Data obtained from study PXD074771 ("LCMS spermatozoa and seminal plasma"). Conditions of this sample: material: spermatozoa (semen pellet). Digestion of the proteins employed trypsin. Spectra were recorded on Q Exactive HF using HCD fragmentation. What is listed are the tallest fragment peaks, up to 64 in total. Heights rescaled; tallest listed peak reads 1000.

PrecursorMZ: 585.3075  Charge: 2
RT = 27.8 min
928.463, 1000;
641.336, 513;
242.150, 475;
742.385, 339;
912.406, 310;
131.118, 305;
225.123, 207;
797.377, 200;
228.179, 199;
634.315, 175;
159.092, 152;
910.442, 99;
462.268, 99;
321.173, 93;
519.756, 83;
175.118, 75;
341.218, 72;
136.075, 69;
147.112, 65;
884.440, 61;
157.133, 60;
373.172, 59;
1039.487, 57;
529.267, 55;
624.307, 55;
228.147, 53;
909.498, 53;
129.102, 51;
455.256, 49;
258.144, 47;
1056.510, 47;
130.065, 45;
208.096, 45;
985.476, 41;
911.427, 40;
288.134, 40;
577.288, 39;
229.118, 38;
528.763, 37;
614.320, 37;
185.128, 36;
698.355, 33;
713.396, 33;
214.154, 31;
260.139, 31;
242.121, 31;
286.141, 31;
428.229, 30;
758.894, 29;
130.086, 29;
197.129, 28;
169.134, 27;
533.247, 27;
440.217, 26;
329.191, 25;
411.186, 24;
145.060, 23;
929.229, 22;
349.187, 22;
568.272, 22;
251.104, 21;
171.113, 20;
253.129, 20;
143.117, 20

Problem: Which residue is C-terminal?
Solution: Arginine (R)

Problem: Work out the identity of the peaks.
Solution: 175.118 -> y1 +R, 329.191 -> y3 +GP, 641.336 -> y6 +PNT, 321.173 -> y6^2, 742.385 -> y7 +T, 928.463 -> y8 +W, 1056.510 -> y9 +Q, 528.763 -> y9^2, 242.150 -> b2 +LQ, 428.229 -> b3 +W, 624.307 -> y6-NH3, 910.442 -> y8-H2O, 911.427 -> y8-NH3, 1039.487 -> y9-NH3, 519.756 -> y9-H2O^2, 225.123 -> b2-NH3, 214.154 -> a2, 260.139 -> WT-CO internal, 288.134 -> WT internal, 159.092 -> immonium W

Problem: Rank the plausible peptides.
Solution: LQWTPNTGPR, 0.99

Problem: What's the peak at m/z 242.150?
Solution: At m/z 242.150 the ion is b2, which denotes the first 2 residues (LQ), charge 1+.

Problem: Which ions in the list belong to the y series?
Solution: y1, y3, y6, y7, y8 and y9.